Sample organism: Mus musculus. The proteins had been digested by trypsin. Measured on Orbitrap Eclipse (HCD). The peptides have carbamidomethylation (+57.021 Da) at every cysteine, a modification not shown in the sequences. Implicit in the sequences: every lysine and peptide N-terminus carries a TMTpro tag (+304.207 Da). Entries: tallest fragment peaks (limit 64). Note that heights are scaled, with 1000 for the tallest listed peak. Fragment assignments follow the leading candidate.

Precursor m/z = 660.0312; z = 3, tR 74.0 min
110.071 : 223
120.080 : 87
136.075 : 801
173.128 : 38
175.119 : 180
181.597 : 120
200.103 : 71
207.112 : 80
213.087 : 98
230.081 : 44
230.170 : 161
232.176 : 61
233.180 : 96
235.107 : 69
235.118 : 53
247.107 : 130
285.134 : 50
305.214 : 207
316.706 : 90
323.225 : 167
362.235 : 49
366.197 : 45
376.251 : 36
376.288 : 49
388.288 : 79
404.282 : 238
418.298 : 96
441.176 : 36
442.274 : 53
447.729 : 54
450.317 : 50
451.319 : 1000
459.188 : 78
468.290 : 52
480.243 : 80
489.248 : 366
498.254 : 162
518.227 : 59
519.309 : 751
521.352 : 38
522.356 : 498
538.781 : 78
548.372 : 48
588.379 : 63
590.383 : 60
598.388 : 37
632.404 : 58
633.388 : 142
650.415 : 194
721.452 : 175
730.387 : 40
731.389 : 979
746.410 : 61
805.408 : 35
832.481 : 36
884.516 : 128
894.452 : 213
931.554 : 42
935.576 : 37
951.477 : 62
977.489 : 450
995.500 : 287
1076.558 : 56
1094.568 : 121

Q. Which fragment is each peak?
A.
mz,ion
451.32,y_1 +K
522.36,y_2 +A
650.42,y_3 +Q
721.45,y_4 +A
884.52,y_5 +Y
730.39,y_10(2+)
404.28,b_1 +V
519.31,b_2 +D
731.39,b_4 +PD
894.45,b_5 +Y
995.50,b_6 +T
1094.57,b_7 +V
632.40,y_3-H2O
633.39,y_3-NH3
977.49,b_6-H2O
1076.56,b_7-H2O
376.29,a_1
200.10,internal AQ
207.11,internal YA-CO
213.09,internal DP
235.11,internal YA
136.08,Imm-Y
305.21,intact tag

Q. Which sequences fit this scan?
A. VDPDYTVYAQAK
Match confidence: near certain

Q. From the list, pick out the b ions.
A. b1, b2, b4, b5, b6 and b7.

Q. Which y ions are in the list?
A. y1, y2, y3, y4, y5 and y10.

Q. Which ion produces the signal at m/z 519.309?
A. The peak at m/z 519.309 is b_2: the first 2 residues (VD), charge 1+.

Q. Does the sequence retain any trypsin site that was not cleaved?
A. No missed sites.